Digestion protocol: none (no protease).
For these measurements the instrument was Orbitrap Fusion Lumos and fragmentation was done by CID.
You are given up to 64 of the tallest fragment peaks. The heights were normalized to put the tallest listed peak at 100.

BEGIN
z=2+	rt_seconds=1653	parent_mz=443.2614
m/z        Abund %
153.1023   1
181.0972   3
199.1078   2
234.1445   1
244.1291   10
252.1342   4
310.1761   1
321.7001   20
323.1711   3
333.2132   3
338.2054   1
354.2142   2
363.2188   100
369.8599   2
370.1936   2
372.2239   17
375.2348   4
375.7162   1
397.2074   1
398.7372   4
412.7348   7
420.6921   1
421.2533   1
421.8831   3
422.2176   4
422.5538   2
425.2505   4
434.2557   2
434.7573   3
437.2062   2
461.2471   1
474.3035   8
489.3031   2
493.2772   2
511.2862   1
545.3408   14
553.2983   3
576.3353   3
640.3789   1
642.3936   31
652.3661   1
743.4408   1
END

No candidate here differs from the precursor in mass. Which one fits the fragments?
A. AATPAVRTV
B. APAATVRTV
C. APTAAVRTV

Answer: A
How many b and y ions does each candidate match? 9 for A, 3 for B and 4 for C.

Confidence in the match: very strong
Ions assigned: 375.23 -> y3+ | 474.30 -> y4+ | 545.34 -> y5+ | 642.39 -> y6+ | 321.70 -> y6++ | 743.44 -> y7+ | 372.22 -> y7++ | 244.13 -> b3+ | 511.29 -> b6+ | 363.22 -> y7-H2O++ | 398.74 -> y8-H2O++ | 323.17 -> b4-H2O+ | 493.28 -> b6-H2O+ | 375.72 -> b8-H2O++ | 434.26 -> p-H2O++ | 181.10 -> int(TP-H2O) | 199.11 -> int(TP)